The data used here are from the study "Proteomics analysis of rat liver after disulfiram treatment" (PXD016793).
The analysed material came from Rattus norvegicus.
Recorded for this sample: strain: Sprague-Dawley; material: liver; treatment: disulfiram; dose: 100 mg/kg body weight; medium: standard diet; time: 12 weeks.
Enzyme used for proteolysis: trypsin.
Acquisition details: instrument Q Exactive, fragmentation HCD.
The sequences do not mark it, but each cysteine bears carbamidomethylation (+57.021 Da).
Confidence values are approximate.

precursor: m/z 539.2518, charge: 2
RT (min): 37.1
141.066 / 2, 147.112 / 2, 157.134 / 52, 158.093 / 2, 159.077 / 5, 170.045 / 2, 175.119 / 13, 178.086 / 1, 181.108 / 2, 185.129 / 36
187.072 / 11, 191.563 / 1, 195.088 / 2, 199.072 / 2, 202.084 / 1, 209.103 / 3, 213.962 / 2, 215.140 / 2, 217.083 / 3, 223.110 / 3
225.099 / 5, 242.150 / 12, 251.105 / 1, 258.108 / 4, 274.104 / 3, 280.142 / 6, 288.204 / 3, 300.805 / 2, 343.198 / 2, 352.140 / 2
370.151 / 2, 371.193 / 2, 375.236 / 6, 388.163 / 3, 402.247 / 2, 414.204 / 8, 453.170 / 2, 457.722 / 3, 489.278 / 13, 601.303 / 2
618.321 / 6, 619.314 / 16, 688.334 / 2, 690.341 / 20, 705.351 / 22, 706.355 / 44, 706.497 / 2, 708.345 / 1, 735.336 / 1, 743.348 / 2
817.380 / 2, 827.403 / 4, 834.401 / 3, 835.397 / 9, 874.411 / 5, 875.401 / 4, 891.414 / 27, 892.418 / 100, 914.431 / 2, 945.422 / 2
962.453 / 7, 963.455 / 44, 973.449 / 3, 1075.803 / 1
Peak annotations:
mz,ion
175.119,y1 +R
288.204,y2 +I
375.236,y3 +S
619.314,y5 +ED
690.341,y6 +A
827.403,y7 +H
414.204,y7^2
914.431,y8 +S
457.722,y8^2
251.105,b2 +YS
388.163,b3 +H
352.140,b6^2 +AED
158.093,y1-17
601.303,y5-18
370.151,b3-18
223.110,a2
What it could be: {"YSHAEDSIR": "99%"}
Elemental formula: C45H68N14O17 | Mass error: +0.3 ppm | Backbone bonds with an ion: 7 of 8 | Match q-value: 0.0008 | Source protein: 2-hydroxyacyl-CoA lyase 1 (Hacl1, Q8CHM7) | Residues: 229-237 | Neutral mass: 1076.489 Da | Specificity: one end was not made by the enzyme | Order not fixed by the main ion series: E5-D6